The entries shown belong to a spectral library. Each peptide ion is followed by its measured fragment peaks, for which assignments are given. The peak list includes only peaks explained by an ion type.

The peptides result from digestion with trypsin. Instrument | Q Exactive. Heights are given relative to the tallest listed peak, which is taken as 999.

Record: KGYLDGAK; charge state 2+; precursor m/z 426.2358
(101.072, 42) (GA-28 internal)
(101.108, 57) (a1)
(129.066, 39) (GA internal)
(129.103, 999) (y1-18)
(130.087, 492) (y1-17)
(136.076, 321) (Imm-Y)
(147.113, 482) (y1)
(168.113, 18) (b2-18)
(169.098, 108) (b2-17)
(173.056, 35) (DG internal)
(186.124, 25) (b2)
(193.097, 133) (GY-28 internal)
(201.124, 62) (y2-17)
(218.150, 135) (y2)
(221.092, 107) (GY internal)
(229.119, 55) (LD internal)
(244.093, 26) (DGA internal)
(249.160, 48) (YL-28 internal)
(275.172, 517) (y3)
(277.154, 19) (YL internal)
(286.141, 28) (LDG internal)
(332.162, 21) (b3-17)
(349.188, 25) (b3)
(390.201, 237) (y4)
(434.277, 23) (a4)
(462.273, 25) (b4)
(485.272, 24) (y5-18)
(503.285, 167) (y5)
(577.299, 20) (b5)
(666.352, 125) (y6)
(677.361, 19) (a7)
(705.356, 19) (b7)
(723.369, 561) (y7)
(851.460, 46) (precursor)
Estimated probability: 0.99